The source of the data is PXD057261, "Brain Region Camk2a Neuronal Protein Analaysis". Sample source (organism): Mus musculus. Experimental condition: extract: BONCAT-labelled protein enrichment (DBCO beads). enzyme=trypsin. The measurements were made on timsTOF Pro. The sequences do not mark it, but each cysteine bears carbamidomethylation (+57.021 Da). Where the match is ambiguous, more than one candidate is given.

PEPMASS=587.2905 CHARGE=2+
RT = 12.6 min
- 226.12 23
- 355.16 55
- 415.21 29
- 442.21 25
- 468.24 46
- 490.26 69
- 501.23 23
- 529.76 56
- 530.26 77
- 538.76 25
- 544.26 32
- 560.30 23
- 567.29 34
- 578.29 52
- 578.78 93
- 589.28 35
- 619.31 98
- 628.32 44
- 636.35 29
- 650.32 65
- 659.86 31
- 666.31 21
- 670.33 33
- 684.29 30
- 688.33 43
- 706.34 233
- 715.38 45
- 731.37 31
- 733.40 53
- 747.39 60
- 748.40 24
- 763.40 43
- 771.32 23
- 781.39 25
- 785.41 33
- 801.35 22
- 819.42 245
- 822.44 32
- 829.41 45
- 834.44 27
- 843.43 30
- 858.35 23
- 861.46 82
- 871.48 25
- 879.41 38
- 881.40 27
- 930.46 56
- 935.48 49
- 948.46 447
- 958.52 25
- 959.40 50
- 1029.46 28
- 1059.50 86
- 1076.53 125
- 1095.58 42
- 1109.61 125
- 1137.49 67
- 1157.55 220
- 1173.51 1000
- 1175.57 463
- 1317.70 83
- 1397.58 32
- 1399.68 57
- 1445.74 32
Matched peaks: 226.12 (b2), 355.16 (b3), 468.24 (b4), 490.26 (y4), 529.76 (y9-H2O++), 530.26 (y9-NH3++), 538.76 (y9++), 578.29 (parent-H2O++), 578.78 (parent-NH3++), 619.31 (y5), 666.31 (b6-H2O), 688.33 (y6-H2O), 706.34 (y6), 819.42 (y7), 930.46 (y8-H2O), 948.46 (y8), 1059.50 (y9-NH3), 1076.53 (y9)
Ranking:
1. PQELSEEVSR 99%
Modified residues: none | Theoretical neutral mass: 1172.5673 Da | Precursor error: -0.8 ppm | Share of listed intensity explained: 35% | Bond coverage: 6 of 9 | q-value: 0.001 | Species: Mus musculus | Neutral mass: 1172.566 Da | Specificity: one end was not made by the enzyme | Stretches of unproven order: E7-R10